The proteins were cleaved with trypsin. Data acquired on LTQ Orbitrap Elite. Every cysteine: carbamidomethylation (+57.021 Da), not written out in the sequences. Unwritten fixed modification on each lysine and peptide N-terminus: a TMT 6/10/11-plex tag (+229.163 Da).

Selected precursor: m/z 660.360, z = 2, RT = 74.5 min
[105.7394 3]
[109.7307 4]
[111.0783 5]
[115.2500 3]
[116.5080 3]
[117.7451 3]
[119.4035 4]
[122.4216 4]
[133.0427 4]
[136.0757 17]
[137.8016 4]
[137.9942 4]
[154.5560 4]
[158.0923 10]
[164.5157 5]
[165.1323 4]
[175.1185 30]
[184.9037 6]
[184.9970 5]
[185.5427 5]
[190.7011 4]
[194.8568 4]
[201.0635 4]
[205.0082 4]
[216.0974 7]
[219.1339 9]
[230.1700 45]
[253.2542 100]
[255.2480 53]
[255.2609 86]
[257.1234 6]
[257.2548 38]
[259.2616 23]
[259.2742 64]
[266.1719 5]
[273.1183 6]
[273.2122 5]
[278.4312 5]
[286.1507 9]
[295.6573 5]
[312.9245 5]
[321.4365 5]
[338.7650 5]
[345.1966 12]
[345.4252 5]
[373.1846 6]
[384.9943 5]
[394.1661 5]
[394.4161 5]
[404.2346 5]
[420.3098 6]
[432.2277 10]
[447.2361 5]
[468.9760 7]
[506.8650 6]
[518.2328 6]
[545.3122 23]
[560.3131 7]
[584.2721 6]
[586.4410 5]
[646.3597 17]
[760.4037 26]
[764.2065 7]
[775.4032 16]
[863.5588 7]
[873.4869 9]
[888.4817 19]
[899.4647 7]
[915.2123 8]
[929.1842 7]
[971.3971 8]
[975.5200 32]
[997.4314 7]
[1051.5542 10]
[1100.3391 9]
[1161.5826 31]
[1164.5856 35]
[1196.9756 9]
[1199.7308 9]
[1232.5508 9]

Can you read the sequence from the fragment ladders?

A precursor at m/z 660.360 with charge 2+ means a neutral mass of 1318.705 Da.

y ions: C-terminus first, starting mass water plus a proton (19.018):
y1 175.1185: +156.1007 = R
y(n) 560.3131: +385.1946 = a stretch that the mass alone does not identify
y(n) 775.4032: +215.0901 = a mass that would fit N + T, or Q + S
y(n) 888.4817: +113.0785 = L/I
y(n) 975.5200: +87.0383 = S
From the final y ion to the whole peptide (MH+): 344.19 = D with the terminal +229.16

b ions, from the N-terminus, starting at a proton (1.007):
b1 345.1966: +344.1893 = D with the terminal +229.16
b2 432.2277: +87.0311 = S
b3 545.3122: +113.0845 = L/I
b4 646.3597: +101.0475 = T
b5 760.4037: +114.0440 = N
b6 873.4869: +113.0832 = L/I

Given the precursor mass, the b ion at 873.4869 and the y ion at 175.1185 break bonds that are 272.11 apart: a stretch that the mass alone does not identify

Combined: DSLTNL[272.11 Da]R. These steps give only the mass of each gap. Read L as L or I.

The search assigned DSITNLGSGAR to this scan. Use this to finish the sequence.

- GSGA: calculated 272.112, observed 272.11
Whole peptide: calculated 1318.704 Da, measured 1318.705.

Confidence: 0.99
Identified fragments: 175.1185 y1 | 560.3131 y6 | 775.4032 y8 | 888.4817 y9 | 975.5200 y10 | 345.1966 b1 | 432.2277 b2 | 545.3122 b3 | 646.3597 b4 | 760.4037 b5 | 873.4869 b6 | 158.0923 y1-NH3 | 286.1507 y3-NH3 | 373.1846 y4-NH3 | 404.2346 a2 | 216.0974 int. SGA | 273.1183 int. GSGA | 230.1700 whole tag